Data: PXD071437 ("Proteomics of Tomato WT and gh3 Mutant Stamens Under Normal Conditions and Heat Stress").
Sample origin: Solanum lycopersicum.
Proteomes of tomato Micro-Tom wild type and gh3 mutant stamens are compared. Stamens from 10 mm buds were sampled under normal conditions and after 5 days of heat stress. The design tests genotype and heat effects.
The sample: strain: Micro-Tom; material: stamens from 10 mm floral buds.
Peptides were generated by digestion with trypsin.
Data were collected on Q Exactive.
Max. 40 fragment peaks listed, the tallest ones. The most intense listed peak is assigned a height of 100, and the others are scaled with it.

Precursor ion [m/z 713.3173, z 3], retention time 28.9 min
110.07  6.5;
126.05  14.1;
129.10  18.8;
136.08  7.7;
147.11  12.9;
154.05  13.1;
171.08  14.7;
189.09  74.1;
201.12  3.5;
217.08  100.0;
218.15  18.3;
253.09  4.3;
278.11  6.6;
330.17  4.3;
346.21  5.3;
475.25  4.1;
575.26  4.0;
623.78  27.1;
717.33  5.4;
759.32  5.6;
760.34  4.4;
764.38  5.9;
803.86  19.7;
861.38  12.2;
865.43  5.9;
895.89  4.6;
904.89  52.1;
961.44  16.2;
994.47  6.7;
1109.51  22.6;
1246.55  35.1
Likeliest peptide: SEISDSSSVHDETSTTEQAK (0.99)
Modified residues: none; Error: +0.3 ppm; Share of listed intensity explained: 87%; Cleavages seen: 14 of 19; Termini: one end was not made by the enzyme; Stretches of unproven order: S1-E2, S7-V9, S14-T16
Fragment assignments: 110.07 -> immonium H | 129.10 -> y1-H2O | 147.11 -> y1 | 189.09 -> a2 | 201.12 -> y2-NH3 | 217.08 -> b2 | 218.15 -> y2 | 253.09 -> int. HD | 330.17 -> b3 | 346.21 -> y3 | 475.25 -> y4 | 623.78 -> y11++ | 760.34 -> y14++ | 764.38 -> y7 | 803.86 -> y15++ | 861.38 -> y16++ | 865.43 -> y8 | 895.89 -> y17-H2O++ | 904.89 -> y17++ | 961.44 -> y18++ | 994.47 -> y9 | 1109.51 -> y10 | 1246.55 -> y11